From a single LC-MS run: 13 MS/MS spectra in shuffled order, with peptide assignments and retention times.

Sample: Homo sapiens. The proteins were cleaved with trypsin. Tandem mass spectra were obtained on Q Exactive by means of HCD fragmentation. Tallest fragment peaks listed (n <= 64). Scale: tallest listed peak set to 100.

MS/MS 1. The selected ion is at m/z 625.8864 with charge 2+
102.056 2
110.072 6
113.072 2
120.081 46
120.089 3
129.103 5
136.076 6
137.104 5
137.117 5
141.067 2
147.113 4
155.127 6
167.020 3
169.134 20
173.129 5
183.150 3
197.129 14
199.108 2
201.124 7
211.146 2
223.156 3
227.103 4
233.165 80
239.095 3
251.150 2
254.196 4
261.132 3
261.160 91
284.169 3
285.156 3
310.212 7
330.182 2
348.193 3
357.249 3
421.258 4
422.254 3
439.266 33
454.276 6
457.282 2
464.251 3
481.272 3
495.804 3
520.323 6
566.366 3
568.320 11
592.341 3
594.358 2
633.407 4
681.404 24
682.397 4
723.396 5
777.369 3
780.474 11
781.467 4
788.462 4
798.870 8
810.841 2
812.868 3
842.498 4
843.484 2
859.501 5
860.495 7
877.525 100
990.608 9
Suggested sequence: FLIPVLNGLEK[Label:13C(6)15N(2)] (very high, 99%)
Explained peaks: 102.056 is imm E, 120.081 is imm F, 137.117 is y1-H2O, 155.127 is y1, 169.134 is internal PV-CO, 183.150 is internal IP-CO, 197.129 is internal PV, 211.146 is internal IP, 233.165 is a2, 261.160 is b2, 284.169 is y2, 285.156 is internal LNG, 310.212 is internal IPV, 439.266 is y8++, 454.276 is y4, 495.804 is y9++, 568.320 is y5, 594.358 is internal PVLNGL, 681.404 is y6, 780.474 is y7, 860.495 is y8-NH3, 877.525 is y8, 990.608 is y9
Elution time: 95.0 minutes

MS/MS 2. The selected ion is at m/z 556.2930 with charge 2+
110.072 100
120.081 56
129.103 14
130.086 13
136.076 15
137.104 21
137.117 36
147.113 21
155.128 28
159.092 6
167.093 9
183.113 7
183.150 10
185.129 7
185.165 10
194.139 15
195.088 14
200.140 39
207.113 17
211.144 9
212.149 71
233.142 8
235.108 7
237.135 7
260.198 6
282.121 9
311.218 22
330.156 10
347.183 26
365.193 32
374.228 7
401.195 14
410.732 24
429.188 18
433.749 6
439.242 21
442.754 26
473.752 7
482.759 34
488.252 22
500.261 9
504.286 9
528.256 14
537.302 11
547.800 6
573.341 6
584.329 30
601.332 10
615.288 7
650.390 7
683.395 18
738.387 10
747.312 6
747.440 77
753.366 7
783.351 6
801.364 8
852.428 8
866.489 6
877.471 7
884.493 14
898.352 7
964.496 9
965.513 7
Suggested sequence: FSGHVSWVGK[Label:13C(6)15N(2)] (very high, 99%)
Explained peaks: 110.072 is imm H, 120.081 is imm F, 137.117 is y1-H2O, 155.128 is y1, 159.092 is imm W, 167.093 is internal GH-CO, 194.139 is y2-H2O, 195.088 is internal GH, 207.113 is a2, 212.149 is y2, 235.108 is b2, 237.135 is internal HV, 282.121 is internal SGH, 311.218 is y3, 401.195 is a4, 410.732 is y7++, 429.188 is b4, 439.242 is y8++, 473.752 is y9-H2O++, 482.759 is y9++, 500.261 is a5, 528.256 is b5, 584.329 is y5, 615.288 is b6, 683.395 is y6, 783.351 is b7-H2O, 801.364 is b7, 877.471 is y8, 964.496 is y9
Elution time: 44.0 minutes

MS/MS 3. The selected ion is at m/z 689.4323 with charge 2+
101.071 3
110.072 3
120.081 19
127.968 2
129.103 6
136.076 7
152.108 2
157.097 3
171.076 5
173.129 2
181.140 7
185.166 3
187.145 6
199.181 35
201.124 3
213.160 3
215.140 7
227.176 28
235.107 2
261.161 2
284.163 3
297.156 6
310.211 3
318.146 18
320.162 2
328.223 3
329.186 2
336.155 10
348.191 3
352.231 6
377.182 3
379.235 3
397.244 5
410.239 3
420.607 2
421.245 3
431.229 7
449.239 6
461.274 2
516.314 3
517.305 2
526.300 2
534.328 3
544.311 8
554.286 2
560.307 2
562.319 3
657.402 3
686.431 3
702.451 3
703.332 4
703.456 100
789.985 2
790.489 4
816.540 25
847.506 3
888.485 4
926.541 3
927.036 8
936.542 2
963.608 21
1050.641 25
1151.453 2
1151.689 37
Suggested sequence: LLTSFLPAQLLR[Label:13C(6)] (very high, 99%)
Explained peaks: 101.071 is imm Q, 120.081 is imm F, 181.140 is y1, 187.145 is internal LT-CO, 199.181 is a2, 215.140 is internal LT, 227.176 is b2, 235.107 is internal SF, 261.161 is internal FL, 297.156 is internal PAQ, 310.211 is b3-H2O, 318.146 is internal TSF-H2O, 328.223 is b3, 336.155 is internal TSF, 348.191 is internal SFL, 352.231 is y6++, 397.244 is b4-H2O, 410.239 is internal LPAQ, 449.239 is internal LTSF, 517.305 is y9-NH3++, 534.328 is a5, 544.311 is b5-H2O, 562.319 is b5, 657.402 is b6-H2O, 686.431 is y6-NH3, 703.456 is y6, 816.540 is y7, 963.608 is y8, 1050.641 is y9, 1151.689 is y10
Elution time: 96.6 minutes

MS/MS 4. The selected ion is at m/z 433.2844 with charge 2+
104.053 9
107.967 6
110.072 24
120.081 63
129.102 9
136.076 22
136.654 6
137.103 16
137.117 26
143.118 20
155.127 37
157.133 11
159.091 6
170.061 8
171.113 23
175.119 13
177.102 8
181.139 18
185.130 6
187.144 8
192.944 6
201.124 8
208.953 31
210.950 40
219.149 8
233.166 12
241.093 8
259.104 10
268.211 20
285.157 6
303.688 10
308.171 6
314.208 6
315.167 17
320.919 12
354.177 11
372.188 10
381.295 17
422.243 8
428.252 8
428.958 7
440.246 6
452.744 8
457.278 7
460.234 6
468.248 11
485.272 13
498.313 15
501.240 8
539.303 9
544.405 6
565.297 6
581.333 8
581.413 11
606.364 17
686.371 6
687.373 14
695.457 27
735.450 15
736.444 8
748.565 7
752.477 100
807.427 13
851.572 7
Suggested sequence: LGNSLLLK[Label:13C(6)15N(2)] (very high, 99%)
Explained peaks: 137.117 is y1-H2O, 143.118 is a2, 155.127 is y1, 171.113 is b2, 241.093 is internal GNS-H2O, 259.104 is internal GNS, 268.211 is y2, 285.157 is b3, 314.208 is internal SLL, 315.167 is internal NSL, 354.177 is b4-H2O, 372.188 is b4, 381.295 is y3, 428.252 is internal NSLL, 457.278 is a5, 468.248 is b5-NH3, 485.272 is b5, 581.333 is b6-NH3, 581.413 is y5, 695.457 is y6, 735.450 is y7-NH3, 752.477 is y7
Elution time: 53.6 minutes

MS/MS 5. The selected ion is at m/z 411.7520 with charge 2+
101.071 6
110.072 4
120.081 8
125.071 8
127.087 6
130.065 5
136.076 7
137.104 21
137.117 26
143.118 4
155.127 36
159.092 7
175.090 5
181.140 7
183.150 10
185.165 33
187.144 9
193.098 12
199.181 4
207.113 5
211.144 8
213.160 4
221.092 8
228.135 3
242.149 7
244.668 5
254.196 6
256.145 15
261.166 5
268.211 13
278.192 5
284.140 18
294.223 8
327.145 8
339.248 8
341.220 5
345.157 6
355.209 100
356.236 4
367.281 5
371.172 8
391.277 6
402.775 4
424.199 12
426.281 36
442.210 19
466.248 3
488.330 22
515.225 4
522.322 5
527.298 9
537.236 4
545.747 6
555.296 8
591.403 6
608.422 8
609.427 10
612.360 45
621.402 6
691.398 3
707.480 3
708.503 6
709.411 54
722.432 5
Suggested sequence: IPWSALK[Label:13C(6)15N(2)] (very high, 99%)
Explained peaks: 137.117 is y1-H2O, 155.127 is y1, 159.092 is imm W, 183.150 is a2, 211.144 is b2, 256.145 is internal PW-CO, 268.211 is y2, 284.140 is internal PW, 327.145 is internal WSA-H2O, 339.248 is y3, 345.157 is internal WSA, 355.209 is y6++, 371.172 is internal PWS, 426.281 is y4, 442.210 is internal PWSA, 466.248 is b4-H2O, 527.298 is a5, 555.296 is b5, 612.360 is y5, 691.398 is y6-H2O, 709.411 is y6
Elution time: 59.6 minutes

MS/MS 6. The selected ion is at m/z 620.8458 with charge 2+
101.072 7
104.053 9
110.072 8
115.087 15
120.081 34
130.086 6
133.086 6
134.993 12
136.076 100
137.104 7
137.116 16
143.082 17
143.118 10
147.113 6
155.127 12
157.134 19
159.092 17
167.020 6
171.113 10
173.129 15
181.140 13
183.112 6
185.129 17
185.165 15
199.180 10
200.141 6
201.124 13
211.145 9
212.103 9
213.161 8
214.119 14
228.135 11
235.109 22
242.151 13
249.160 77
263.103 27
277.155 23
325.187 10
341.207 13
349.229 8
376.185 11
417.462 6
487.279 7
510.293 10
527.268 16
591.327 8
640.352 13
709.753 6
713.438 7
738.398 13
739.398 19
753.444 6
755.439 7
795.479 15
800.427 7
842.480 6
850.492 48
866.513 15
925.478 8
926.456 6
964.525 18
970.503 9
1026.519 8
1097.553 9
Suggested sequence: YLNPLLGEWK[Label:13C(6)15N(2)] (very high, 99%)
Explained peaks: 136.076 is imm Y, 137.116 is y1-H2O, 155.127 is y1, 159.092 is imm W, 249.160 is a2, 277.155 is b2, 325.187 is internal LNP, 341.207 is y2, 510.293 is internal PLLGE, 527.268 is y4, 640.352 is y5, 753.444 is y6, 850.492 is y7, 964.525 is y8
Elution time: 91.0 minutes

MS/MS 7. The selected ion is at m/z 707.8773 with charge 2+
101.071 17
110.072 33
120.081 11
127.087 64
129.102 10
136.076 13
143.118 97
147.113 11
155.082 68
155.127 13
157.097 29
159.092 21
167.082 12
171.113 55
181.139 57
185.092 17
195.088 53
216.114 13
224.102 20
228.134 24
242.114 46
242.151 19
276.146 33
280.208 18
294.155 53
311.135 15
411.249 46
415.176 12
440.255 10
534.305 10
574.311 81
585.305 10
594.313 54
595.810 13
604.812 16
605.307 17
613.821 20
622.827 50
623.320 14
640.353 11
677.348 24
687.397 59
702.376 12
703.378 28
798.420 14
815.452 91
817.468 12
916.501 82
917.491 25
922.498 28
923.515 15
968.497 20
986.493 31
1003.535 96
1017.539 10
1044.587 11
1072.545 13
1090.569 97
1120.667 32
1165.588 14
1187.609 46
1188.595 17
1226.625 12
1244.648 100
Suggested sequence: AVGPSSTQLYMVR[Label:13C(6)] (very high, 99%)
Explained peaks: 101.071 is imm Q, 127.087 is internal GP-CO, 129.102 is internal VG-CO, 136.076 is imm Y, 143.118 is a2, 155.082 is internal GP, 157.097 is internal VG, 167.082 is internal PS-H2O, 171.113 is b2, 181.139 is y1, 185.092 is internal PS, 224.102 is internal GPS-H2O, 228.134 is b3, 242.114 is internal GPS, 242.151 is internal QL, 280.208 is y2, 411.249 is y3, 574.311 is y4, 585.305 is y10-H2O++, 594.313 is y10++, 613.821 is y11-H2O++, 622.827 is y11++, 687.397 is y5, 798.420 is y6-NH3, 815.452 is y6, 916.501 is y7, 986.493 is b10-H2O, 1003.535 is y8, 1072.545 is y9-H2O, 1090.569 is y9, 1187.609 is y10, 1226.625 is y11-H2O, 1244.648 is y11
Elution time: 65.2 minutes

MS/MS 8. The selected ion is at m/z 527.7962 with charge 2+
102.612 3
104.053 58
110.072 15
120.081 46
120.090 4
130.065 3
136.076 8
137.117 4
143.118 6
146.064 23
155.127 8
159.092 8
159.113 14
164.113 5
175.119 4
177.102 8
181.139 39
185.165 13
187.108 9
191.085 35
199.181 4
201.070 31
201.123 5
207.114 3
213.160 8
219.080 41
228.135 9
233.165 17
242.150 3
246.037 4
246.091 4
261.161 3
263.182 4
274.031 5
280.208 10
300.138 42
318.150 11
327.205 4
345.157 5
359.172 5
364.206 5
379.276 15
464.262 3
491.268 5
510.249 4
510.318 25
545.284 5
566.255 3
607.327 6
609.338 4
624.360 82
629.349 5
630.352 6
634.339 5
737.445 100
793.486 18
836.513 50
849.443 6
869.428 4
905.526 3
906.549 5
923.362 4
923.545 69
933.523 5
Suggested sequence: MSVLNMVVR[Label:13C(6)] (very high, 99%)
Explained peaks: 104.053 is imm M, 159.113 is internal SV-CO, 164.113 is y1-NH3, 181.139 is y1, 185.165 is internal VL-CO, 187.108 is internal SV, 191.085 is a2, 201.070 is b2-H2O, 213.160 is internal VL, 219.080 is b2, 228.135 is internal LN, 246.091 is internal NM, 263.182 is y2-NH3, 280.208 is y2, 300.138 is b3-H2O, 318.150 is b3, 327.205 is internal VLN, 345.157 is internal NMV, 359.172 is internal LNM, 379.276 is y3, 510.318 is y4, 624.360 is y5, 737.445 is y6, 836.513 is y7, 905.526 is y8-H2O, 923.545 is y8
Elution time: 86.4 minutes

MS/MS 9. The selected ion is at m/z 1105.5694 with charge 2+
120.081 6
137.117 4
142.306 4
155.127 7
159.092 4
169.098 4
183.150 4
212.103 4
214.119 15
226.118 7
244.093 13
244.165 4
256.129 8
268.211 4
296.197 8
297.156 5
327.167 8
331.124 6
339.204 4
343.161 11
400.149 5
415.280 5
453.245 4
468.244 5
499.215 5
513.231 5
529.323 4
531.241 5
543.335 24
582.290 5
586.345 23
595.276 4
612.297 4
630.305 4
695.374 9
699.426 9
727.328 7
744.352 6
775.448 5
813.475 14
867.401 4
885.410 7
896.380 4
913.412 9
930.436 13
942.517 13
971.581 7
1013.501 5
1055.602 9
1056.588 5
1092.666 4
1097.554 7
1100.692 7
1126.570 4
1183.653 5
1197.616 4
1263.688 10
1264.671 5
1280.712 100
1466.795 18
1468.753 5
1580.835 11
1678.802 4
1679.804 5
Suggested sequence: VNESSLNWPQLENIGNFIK[Label:13C(6)15N(2)] (very high, 99%)
Explained peaks: 120.081 is imm F, 137.117 is y1-H2O, 155.127 is y1, 159.092 is imm W, 214.119 is b2, 226.118 is internal PQ, 244.093 is internal NE, 268.211 is y2, 331.124 is internal NES, 339.204 is internal PQL, 343.161 is b3, 415.280 is y3, 468.244 is internal PQLE, 499.215 is b5-H2O, 529.323 is y4, 582.290 is internal PQLEN, 586.345 is y5, 612.297 is b6-H2O, 630.305 is b6, 695.374 is internal PQLENI, 699.426 is y6, 727.328 is b7-NH3, 744.352 is b7, 813.475 is y7, 913.412 is b8-NH3, 930.436 is b8, 942.517 is y8, 1055.602 is y9, 1183.653 is y10, 1263.688 is y11-NH3, 1280.712 is y11, 1466.795 is y12, 1580.835 is y13
Elution time: 98.6 minutes

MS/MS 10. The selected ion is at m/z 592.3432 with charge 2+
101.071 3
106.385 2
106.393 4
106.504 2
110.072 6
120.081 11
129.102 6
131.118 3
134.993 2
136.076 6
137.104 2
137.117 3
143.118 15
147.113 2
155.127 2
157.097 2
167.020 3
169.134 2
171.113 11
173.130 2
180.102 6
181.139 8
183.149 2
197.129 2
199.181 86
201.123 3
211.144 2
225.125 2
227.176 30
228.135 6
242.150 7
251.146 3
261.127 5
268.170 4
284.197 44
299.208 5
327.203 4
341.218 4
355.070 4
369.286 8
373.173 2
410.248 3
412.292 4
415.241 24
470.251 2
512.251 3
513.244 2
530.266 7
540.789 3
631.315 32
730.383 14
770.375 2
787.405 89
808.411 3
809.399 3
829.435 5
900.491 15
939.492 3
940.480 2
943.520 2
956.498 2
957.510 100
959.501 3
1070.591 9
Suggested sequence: LLGLGVTDFSR[Label:13C(6)] (very high, 99%)
Explained peaks: 120.081 is imm F, 129.102 is internal GV-CO, 143.118 is internal LG-CO, 157.097 is internal GV, 171.113 is internal LG, 173.130 is internal VT-CO, 181.139 is y1, 199.181 is a2, 201.123 is internal VT, 227.176 is b2, 228.135 is internal GLG, 251.146 is y2-NH3, 268.170 is y2, 284.197 is b3, 327.203 is internal GLGV, 341.218 is internal LGLG, 373.173 is internal GVTD, 415.241 is y3, 470.251 is y9-H2O++, 512.251 is y4-H2O, 513.244 is y4-NH3, 530.266 is y4, 631.315 is y5, 730.383 is y6, 770.375 is y7-NH3, 787.405 is y7, 900.491 is y8, 939.492 is y9-H2O, 940.480 is y9-NH3, 957.510 is y9, 1070.591 is y10
Elution time: 88.1 minutes

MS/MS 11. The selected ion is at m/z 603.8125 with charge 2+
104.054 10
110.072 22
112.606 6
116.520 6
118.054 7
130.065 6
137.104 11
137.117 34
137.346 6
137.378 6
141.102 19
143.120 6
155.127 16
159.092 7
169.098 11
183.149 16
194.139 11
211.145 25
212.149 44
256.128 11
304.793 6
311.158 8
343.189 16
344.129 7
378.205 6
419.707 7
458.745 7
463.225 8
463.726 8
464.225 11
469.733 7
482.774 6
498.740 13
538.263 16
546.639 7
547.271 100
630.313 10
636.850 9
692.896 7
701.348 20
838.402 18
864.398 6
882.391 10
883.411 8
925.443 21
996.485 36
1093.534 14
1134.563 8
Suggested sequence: LPASHATWMGK[Label:13C(6)15N(2)] (very high, 99%)
Explained peaks: 104.054 is imm M, 110.072 is imm H, 137.117 is y1-H2O, 141.102 is internal PA-CO, 155.127 is y1, 159.092 is imm W, 169.098 is internal PA, 183.149 is a2, 194.139 is y2-H2O, 211.145 is b2, 212.149 is y2, 256.128 is internal PAS, 343.189 is y3, 419.707 is y7++, 463.225 is y8++, 463.726 is y8++ isotope, 464.225 is internal PASHA, 498.740 is y9++, 538.263 is y10-H2O++, 547.271 is y10++, 630.313 is y5, 701.348 is y6, 838.402 is y7, 925.443 is y8, 996.485 is y9, 1093.534 is y10
Elution time: 38.6 minutes

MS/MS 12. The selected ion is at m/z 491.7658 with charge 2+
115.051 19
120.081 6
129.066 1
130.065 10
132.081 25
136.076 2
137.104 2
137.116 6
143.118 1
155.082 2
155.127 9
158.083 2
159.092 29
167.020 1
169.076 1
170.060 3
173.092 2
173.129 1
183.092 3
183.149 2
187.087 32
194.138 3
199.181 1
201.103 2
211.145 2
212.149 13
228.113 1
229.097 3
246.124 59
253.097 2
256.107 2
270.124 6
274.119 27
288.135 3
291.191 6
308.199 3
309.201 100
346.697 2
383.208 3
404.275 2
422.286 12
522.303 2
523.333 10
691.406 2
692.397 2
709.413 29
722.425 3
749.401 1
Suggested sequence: SWWTLPGK[Label:13C(6)15N(2)] (very high, 99%)
Explained peaks: 137.116 is y1-H2O, 155.082 is internal PG, 155.127 is y1, 159.092 is imm W, 183.149 is internal LP-CO, 194.138 is y2-H2O, 211.145 is internal LP, 212.149 is y2, 246.124 is a2, 256.107 is b2-H2O, 270.124 is internal WT-H2O, 274.119 is b2, 288.135 is internal WT, 291.191 is y3-H2O, 309.201 is y3, 346.697 is y6-NH3++, 404.275 is y4-H2O, 422.286 is y4, 523.333 is y5, 691.406 is y6-H2O, 709.413 is y6
Elution time: 86.0 minutes

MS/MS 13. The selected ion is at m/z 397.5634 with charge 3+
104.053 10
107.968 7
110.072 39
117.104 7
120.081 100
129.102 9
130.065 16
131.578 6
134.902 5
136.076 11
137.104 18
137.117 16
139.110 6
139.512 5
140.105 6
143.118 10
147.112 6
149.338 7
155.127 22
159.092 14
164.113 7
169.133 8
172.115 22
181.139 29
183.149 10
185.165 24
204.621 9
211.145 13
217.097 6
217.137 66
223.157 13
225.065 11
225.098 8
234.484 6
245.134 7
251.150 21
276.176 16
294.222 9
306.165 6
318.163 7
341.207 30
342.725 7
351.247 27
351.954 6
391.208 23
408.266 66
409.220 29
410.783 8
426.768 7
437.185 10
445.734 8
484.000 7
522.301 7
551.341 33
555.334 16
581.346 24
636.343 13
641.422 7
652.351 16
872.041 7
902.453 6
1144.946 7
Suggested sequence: HLGTLNFGGIR[Label:13C(6)] (very high, 99%)
Explained peaks: 110.072 is imm H, 120.081 is imm F, 164.113 is y1-NH3, 181.139 is y1, 223.157 is a2, 251.150 is b2, 294.222 is y2, 351.247 is y3, 391.208 is b4-H2O, 408.266 is y4, 409.220 is b4, 522.301 is b5, 555.334 is y5, 636.343 is b6, 652.351 is y6-NH3
Elution time: 68.3 minutes